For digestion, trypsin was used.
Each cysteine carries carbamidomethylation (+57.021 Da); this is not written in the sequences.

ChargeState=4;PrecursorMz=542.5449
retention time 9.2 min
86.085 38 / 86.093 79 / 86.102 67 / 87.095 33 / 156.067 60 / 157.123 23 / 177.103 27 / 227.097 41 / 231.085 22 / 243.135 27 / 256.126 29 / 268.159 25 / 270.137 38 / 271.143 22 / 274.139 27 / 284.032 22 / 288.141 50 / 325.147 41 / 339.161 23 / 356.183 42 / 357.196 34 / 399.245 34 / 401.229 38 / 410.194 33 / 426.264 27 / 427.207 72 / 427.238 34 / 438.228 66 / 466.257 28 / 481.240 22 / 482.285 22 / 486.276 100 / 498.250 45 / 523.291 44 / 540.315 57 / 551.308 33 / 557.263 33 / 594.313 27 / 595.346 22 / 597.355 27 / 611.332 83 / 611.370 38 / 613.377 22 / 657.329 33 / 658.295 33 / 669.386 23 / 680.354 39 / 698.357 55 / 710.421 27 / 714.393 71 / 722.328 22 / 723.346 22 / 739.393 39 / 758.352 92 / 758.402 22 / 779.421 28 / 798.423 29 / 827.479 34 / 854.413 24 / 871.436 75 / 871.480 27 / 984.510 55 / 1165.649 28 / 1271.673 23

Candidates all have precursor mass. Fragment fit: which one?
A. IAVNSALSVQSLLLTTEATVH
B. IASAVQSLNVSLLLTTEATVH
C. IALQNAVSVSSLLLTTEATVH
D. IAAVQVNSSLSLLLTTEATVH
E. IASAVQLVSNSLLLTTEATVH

Best fit: C
Series b and y, matched ions: 7 for A, 6 for B, 12 for C, 6 for D and 6 for E.

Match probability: 0.99
Peaks accounted for: {"758.352": "y7", "611.332": "b6", "86.093": "a1", "871.436": "y8", "427.207": "y8-H2O++", "540.315": "b5", "984.510": "y9", "523.291": "b5-NH3", "356.183": "y3", "401.229": "int. SSLL", "427.238": "y4", "657.329": "y6", "256.126": "int. SVS-H2O", "779.421": "b8-H2O", "1165.649": "b12-H2O", "274.139": "int. SVS", "426.264": "b4", "594.313": "b6-NH3", "710.421": "b7", "871.480": "y17++", "1271.673": "y12"}